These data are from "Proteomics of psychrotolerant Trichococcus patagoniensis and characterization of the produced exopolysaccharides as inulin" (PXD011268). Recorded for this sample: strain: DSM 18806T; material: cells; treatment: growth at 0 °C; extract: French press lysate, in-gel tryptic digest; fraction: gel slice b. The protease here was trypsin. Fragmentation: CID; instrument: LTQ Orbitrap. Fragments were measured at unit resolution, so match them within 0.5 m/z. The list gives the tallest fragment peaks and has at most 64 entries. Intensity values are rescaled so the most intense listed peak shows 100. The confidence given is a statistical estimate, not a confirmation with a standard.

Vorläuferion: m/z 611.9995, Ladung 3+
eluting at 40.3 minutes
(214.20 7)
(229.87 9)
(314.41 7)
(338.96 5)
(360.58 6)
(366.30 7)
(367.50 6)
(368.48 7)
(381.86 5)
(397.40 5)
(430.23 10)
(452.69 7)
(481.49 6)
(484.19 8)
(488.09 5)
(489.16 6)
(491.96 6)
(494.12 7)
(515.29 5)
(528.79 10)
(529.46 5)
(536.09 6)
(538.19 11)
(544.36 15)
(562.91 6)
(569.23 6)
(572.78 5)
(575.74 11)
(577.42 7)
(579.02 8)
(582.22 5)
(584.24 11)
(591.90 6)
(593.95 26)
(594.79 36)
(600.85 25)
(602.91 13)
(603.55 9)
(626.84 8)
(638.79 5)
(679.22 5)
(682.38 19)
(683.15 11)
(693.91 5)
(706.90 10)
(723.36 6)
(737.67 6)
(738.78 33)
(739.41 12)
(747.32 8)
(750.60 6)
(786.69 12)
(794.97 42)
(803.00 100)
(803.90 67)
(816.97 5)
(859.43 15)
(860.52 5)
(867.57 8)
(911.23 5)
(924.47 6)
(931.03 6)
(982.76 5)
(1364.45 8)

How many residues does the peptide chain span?
A total of 15 residues.

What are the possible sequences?
TQQIFEIDPWKVTTK (99%)

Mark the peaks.
y6++	381.86
y7	859.43
y9++	544.36
y11++	682.38
y12++	738.78
y13++	803.00
b2	229.87
b6	747.32
b11++	693.91
y7++ or y4-H2O	430.23

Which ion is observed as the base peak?
Identity of m/z 803.00: y13++ - the last 13 residues (QIFEIDPWKVTTK), charge 2+.

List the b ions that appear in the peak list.
b2, b6 and b11.